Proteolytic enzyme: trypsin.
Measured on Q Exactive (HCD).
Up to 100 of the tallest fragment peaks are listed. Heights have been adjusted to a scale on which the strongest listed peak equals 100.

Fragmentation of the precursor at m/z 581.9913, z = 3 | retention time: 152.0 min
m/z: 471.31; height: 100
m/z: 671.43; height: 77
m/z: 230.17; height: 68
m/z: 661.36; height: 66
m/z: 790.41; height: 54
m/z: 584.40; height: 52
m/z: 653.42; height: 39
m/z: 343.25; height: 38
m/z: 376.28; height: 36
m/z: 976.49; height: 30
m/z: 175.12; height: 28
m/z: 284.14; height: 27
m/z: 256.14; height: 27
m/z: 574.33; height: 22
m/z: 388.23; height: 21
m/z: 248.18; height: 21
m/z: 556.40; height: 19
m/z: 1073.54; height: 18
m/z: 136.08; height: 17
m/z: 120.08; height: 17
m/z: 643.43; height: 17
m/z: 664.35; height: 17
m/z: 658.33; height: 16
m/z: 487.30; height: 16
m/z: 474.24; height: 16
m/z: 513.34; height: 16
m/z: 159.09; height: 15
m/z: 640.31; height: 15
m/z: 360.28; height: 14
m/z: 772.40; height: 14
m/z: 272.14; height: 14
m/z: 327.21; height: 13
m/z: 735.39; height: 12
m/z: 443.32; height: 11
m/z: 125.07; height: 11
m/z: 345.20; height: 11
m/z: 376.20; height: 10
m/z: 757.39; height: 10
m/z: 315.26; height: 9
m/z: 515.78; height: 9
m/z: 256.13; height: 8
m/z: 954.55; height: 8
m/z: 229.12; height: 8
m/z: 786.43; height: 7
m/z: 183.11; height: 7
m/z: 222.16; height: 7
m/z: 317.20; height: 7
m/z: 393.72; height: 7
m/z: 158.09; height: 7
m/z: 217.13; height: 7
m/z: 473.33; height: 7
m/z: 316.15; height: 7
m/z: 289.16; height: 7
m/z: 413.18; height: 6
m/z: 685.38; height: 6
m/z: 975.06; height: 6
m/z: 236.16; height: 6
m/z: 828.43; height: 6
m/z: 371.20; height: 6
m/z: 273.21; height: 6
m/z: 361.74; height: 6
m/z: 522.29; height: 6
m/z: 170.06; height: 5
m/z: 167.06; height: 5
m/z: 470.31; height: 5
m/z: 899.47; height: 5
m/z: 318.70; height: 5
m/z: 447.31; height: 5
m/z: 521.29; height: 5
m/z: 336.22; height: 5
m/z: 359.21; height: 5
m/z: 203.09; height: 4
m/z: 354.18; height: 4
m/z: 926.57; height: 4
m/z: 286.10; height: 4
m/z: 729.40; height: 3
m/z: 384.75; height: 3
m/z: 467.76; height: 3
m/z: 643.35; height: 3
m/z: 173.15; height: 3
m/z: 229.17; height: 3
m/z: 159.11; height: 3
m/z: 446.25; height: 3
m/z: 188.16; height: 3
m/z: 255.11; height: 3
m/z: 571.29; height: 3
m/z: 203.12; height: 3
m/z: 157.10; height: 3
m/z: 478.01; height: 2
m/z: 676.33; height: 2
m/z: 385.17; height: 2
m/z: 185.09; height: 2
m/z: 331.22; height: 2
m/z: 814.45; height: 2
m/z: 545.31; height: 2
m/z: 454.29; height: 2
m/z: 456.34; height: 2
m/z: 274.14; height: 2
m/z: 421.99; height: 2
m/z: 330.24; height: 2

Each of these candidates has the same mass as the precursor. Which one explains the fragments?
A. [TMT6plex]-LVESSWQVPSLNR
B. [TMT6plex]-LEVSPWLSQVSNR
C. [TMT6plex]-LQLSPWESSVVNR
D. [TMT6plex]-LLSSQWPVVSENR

The answer is C. Per candidate, the matched b and y ions number 3 for A, 4 for B, 14 for C and 4 for D.

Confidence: 99%
Peak annotations:
* 175.12 = y1
* 289.16 = y2
* 388.23 = y3
* 487.30 = y4
* 574.33 = y5
* 661.36 = y6
* 790.41 = y7
* 976.49 = y8
* 1073.54 = y9
* 343.25 = b1
* 471.31 = b2
* 584.40 = b3
* 671.43 = b4
* 954.55 = b6
* 158.09 = y1-17
* 272.14 = y2-17
* 371.20 = y3-17
* 643.35 = y6-18
* 772.40 = y7-18
* 454.29 = b2-17
* 653.42 = b4-18
* 315.26 = a1
* 443.32 = a2
* 556.40 = a3
* 643.43 = a4
* 926.57 = a6
* 157.10 = int. SP-28
* 185.09 = int. SP
* 256.13 = int. SSV-18
* 256.14 = int. PW-28
* 274.14 = int. SSV
* 284.14 = int. PW
* 413.18 = int. PWE
* 159.09 = imm(W)
* 230.17 = whole tag